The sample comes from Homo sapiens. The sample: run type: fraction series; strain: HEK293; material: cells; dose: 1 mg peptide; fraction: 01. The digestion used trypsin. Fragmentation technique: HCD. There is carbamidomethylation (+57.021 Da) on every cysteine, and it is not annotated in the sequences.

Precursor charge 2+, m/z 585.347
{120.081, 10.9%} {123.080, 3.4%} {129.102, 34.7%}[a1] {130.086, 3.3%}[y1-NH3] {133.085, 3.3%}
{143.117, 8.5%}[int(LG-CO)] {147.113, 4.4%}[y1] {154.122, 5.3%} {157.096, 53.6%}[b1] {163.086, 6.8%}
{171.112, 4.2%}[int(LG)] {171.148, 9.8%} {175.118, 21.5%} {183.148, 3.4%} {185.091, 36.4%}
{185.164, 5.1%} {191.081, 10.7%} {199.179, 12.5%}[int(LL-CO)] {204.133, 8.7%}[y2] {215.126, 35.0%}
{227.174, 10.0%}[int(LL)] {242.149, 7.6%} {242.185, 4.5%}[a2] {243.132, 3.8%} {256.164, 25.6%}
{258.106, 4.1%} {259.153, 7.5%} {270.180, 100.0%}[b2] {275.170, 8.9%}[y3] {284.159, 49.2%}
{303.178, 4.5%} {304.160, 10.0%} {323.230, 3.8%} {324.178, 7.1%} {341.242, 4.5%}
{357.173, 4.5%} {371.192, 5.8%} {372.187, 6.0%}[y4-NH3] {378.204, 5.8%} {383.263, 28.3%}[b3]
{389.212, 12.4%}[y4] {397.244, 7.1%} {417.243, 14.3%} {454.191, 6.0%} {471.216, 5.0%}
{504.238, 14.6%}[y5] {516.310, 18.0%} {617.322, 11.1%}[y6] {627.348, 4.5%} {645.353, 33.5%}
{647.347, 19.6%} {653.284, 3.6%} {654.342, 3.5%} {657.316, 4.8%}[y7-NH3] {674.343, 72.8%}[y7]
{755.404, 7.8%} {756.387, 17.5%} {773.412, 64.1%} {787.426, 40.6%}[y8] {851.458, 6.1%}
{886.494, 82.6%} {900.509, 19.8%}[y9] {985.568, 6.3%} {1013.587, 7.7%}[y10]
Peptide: [+43.0058]-ILLLGLDNAGK
Chance of being right: 75%
Alternatives: [+43.0058]-ILILGLDNAGK (prob. 20%)
These differ only by I and L, which have the same mass.